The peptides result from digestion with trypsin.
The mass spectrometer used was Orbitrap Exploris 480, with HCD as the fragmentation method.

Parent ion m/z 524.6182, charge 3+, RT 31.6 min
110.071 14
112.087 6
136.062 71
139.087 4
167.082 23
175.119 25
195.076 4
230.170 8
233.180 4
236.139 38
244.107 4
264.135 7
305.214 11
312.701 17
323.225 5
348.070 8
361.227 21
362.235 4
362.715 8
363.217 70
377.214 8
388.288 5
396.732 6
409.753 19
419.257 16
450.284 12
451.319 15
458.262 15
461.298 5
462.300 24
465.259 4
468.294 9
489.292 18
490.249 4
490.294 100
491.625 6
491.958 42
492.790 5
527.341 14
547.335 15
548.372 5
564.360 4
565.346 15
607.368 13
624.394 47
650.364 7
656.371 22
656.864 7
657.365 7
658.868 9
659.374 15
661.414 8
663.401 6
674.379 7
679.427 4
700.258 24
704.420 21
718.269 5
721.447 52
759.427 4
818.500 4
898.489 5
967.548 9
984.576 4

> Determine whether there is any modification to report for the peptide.
Yes, this peptide carries a TMTpro tag on the N-terminus and phosphorylation on S5.

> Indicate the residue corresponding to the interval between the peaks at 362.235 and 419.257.
For a gap of 57.022, the match is glycine (G), with residue mass 57.021.

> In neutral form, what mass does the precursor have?
Evaluating 3 × (m/z − 1.00728) gives 1570.833 Da.

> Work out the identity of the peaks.
- 112.087: immonium R-NH3
- 175.119: y1
- 305.214: cleaved tag
- 312.701: y5^2
- 361.227: y6^2
- 362.235: b1
- 409.753: y7^2
- 419.257: b2
- 450.284: int PPVR
- 462.300: a3
- 490.294: b3
- 491.958: precursor-H3PO4^3
- 492.790: y9-H3PO4^2
- 527.341: y4
- 547.335: int PPPVR
- 607.368: y5-NH3
- 624.394: y5
- 656.371: b5-H3PO4
- 704.420: y6-NH3
- 721.447: y6
- 818.500: y7
- 984.576: y9-H3PO4

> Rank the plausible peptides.
1. [TMTpro]-GGAPS[Phospho]PPPPVRR: 0.99

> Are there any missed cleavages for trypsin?
1, on the C-terminal side of R11.